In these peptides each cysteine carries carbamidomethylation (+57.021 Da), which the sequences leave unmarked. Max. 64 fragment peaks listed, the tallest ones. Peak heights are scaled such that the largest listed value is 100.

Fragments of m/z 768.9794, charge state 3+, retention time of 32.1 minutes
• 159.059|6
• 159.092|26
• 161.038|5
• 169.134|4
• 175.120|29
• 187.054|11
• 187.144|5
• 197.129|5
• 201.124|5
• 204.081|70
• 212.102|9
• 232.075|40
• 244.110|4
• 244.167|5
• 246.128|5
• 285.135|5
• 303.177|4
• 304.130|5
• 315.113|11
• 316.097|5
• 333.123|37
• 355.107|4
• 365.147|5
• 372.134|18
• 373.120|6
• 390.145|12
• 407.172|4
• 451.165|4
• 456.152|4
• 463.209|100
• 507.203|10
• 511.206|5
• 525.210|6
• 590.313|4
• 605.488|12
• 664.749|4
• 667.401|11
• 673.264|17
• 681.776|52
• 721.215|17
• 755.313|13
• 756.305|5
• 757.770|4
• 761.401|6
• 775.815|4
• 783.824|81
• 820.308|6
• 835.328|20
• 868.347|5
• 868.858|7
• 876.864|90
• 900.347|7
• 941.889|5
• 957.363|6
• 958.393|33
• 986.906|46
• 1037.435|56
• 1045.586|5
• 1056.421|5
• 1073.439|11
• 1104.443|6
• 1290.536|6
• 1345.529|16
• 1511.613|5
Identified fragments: 175.120 y1 +R, 303.177 y3 +GA, 463.209 y4 +C, 835.328 y7 +PCD, 681.776 y11++, 755.313 y12++ +F, 783.824 y13++ +G, 876.864 y14++ +W, 958.393 y15++ +Y, 986.906 y16++ +G, 1037.435 y17++ +T, 232.075 b2 +CA, 333.123 b3 +T, 390.145 b4 +G, 1345.529 y11-NH3, 673.264 y11-NH3++, 868.347 y14-NH3++, 315.113 b3-H2O, 372.134 b4-H2O, 775.815 b13-NH3++, 204.081 a2, 212.102 internal-PN, 244.110 internal-WG, 373.120 internal-PCD, 407.172 internal-GYW, 159.092 imm(W)
What it could be:
#1 CATGYWGFPNCRPCDCGAR (confidence 99%)
Share of listed intensity explained: 77%
Protein's organism: Mus musculus
Neutral mass: 2303.916 Da
Stretches of unproven order: C1-A2, P9-R12, P13-D15, G17-A18

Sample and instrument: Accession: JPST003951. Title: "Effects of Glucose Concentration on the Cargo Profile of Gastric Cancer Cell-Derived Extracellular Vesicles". Sampled organism(s): Mus musculus. Sample conditions: strain: GAN-KP gastric cancer cells; material: extracellular vesicles from conditioned medium. Digestion was done with trypsin. The instrument was Q Exactive.